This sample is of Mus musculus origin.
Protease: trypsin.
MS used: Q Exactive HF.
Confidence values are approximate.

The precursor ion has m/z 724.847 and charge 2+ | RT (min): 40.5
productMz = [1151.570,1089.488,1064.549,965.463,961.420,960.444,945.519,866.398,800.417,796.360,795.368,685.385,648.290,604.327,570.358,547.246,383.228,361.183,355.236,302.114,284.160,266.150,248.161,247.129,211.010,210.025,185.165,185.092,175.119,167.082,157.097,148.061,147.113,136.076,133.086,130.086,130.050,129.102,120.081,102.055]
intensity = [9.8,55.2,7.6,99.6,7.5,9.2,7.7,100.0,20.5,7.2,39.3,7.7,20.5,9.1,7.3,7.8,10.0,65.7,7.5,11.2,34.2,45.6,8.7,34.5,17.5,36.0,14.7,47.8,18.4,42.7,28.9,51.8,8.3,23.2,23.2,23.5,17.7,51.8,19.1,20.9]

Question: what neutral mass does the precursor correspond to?
1447.679 Da, the result of (m/z minus 1.00728) times 2.

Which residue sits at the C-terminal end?
E = glutamate.

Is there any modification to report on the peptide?
Yes. To be listed: carbamidomethylation on C9.

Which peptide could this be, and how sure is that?
KLGGTIDDC(cam)ELVE, 0.99

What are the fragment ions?
102.055 -> immonium E | 130.050 -> y1-H2O | 148.061 -> y1 | 247.129 -> y2 | 570.358 -> b6 | 685.385 -> b7 | 800.417 -> b8 | 960.444 -> b9 | 1089.488 -> b10

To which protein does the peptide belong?
T-complex protein 1 subunit delta (Cct4, P80315), residues 213 to 225.

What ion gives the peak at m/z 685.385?
The ion b7 gives the peak at m/z 685.385; it corresponds to the first 7 residues (KLGGTID), charge 1+.